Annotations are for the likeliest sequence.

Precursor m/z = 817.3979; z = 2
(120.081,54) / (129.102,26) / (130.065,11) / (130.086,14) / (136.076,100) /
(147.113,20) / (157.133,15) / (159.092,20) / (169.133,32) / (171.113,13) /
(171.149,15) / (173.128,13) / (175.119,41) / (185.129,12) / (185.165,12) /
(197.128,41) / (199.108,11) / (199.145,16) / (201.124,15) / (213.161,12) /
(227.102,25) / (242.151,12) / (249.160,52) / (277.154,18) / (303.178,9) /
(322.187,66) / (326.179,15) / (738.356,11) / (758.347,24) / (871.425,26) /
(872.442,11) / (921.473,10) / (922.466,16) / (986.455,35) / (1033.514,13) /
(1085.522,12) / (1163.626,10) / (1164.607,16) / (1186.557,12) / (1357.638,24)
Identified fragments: 175.119 y1; 322.187 y2; 758.347 y6; 871.425 y7; 986.455 y8; 1085.522 y9; 1186.557 y10; 1357.638 y12; 277.154 b2; 249.160 a2; 171.113 LG internal; 173.128 TV-CO internal; 201.124 TV internal; 120.081 Imm-F; 136.076 Imm-Y
Leading candidate: YLGNTVDLSSFDFR
Match confidence: high, 99%
Formula: C74H108N18O24; Bond coverage: 8 of 13; Source protein: Methyl-CpG-binding domain protein 2 (MBD2, Q9UBB5); Taxon: Homo sapiens; Neutral mass: 1632.781 Da

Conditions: The sample is from Homo sapiens. The sample: strain: VM-CUB-1; material: cultured cells; genotype: HDAC5 overexpression (lentiviral); health: urothelial carcinoma; medium: DMEM GlutaMAX with 10% fetal calf serum. The protease used was trypsin. Spectra from Q Exactive, fragmentation method HCD.